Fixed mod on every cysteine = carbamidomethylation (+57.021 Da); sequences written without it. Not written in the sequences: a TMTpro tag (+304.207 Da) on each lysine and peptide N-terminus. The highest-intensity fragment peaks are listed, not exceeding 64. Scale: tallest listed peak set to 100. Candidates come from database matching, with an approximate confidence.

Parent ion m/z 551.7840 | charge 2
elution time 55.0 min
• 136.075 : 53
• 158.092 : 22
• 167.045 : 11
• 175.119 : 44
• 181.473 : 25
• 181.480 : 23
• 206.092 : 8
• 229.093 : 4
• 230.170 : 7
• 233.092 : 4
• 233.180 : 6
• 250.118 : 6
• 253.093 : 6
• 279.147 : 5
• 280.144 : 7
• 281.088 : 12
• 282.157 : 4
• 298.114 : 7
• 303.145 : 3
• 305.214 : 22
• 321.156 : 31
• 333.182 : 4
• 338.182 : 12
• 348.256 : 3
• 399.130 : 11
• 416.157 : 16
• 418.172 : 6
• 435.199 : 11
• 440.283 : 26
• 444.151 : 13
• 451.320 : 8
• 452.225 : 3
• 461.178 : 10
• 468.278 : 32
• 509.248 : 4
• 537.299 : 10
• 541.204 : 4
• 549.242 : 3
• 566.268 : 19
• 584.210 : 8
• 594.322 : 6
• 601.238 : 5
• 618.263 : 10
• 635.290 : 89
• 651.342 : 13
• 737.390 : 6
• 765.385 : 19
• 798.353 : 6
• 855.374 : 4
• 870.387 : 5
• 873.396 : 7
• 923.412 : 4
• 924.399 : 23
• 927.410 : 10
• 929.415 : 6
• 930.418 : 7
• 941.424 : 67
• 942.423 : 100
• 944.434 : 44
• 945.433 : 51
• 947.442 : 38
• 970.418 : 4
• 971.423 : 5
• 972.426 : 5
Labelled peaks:
  136.075 imm. Y
  158.092 y1-NH3
  175.119 y1
  229.093 internal GGN
  298.114 internal S(-18.01)GGN
  305.214 whole tag
  321.156 y2-NH3
  338.182 y2
  435.199 y3-NH3
  440.283 a1
  452.225 y3
  468.278 b1
  509.248 y4
  537.299 b2
  549.242 y5-NH3
  566.268 y5
  594.322 b3
  618.263 y6-NH3
  635.290 y6
  651.342 b4
  737.390 a5
  765.385 b5
Ranked matches:
- YS(-18.01)GGNYR [good]
Mods: dehydration on S2; Formula: C43[13C]7H72N12[15N]2O14; Explained intensity: 42%; Bonds covered: 6 of 6; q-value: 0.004; Observed mass: 1101.553 Da

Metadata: Species in the dataset: Homo sapiens and Mus musculus. Urea lysis, reduction and alkylation, methanol-chloroform precipitation, Lys-C/trypsin digestion, TMTpro 16-plex labelling, high-pH reverse-phase fractionation into 20 pooled fractions, LC-MS/MS on an Orbitrap Eclipse. Sample details: run type: fraction series; material: hippocampus; tmt channels: wild type and Crbn knockout mice (4 each); fraction: 7. Enzyme: trypsin. These are HCD spectra acquired on Orbitrap Eclipse.